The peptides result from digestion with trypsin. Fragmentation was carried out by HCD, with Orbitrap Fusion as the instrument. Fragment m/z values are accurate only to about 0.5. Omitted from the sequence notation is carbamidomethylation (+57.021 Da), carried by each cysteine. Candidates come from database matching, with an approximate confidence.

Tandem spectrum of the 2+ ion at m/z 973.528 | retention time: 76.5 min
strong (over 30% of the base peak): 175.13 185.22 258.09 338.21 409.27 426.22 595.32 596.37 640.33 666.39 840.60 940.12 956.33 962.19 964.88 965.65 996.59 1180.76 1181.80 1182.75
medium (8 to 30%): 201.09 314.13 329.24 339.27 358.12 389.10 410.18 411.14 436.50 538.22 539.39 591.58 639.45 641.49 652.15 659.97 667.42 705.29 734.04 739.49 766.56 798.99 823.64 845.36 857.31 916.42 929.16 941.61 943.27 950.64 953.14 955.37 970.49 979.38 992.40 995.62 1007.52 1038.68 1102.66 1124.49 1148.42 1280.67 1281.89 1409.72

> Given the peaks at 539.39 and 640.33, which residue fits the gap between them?
Delta = 100.94; match: threonine (T) (residue mass 101.05).

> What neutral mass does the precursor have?
In daltons, 1945.041, from (m/z − 1.00728) × 2.

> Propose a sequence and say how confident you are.
(pyro)-QILAEGAVGQGVTVTLNHR
Probability correct: 99%
Lower-ranked matches: -

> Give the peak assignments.
m/z 595.32: b6+
m/z 409.27: b4+
m/z 666.39: b7+
m/z 1181.80: y11+
m/z 964.88: prec-H2O++
m/z 640.33: y5+
m/z 338.21: b3+
m/z 1182.75: y11+ M+1
m/z 996.59: y9+
m/z 426.22: y3+
m/z 175.13: y1+
m/z 840.60: y7+
m/z 667.42: b7+ M+1
m/z 539.39: y4+
m/z 410.18: b4+ M+1
m/z 641.49: y5+ M+1
m/z 591.58: y11++
m/z 1124.49: y10+
m/z 538.22: b5+
m/z 1007.52: b11+
m/z 739.49: y6+
m/z 950.64: b10+
m/z 1280.67: y12+

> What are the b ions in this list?
b3, b4, b5, b6, b7, b10 and b11.

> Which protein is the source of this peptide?
Asparaginase (KEC54_24210, A0AAX3WD34), residues 162 to 180; the same sequence is also encoded elsewhere (other genes: 2).

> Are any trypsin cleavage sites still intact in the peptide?
The peptide contains none.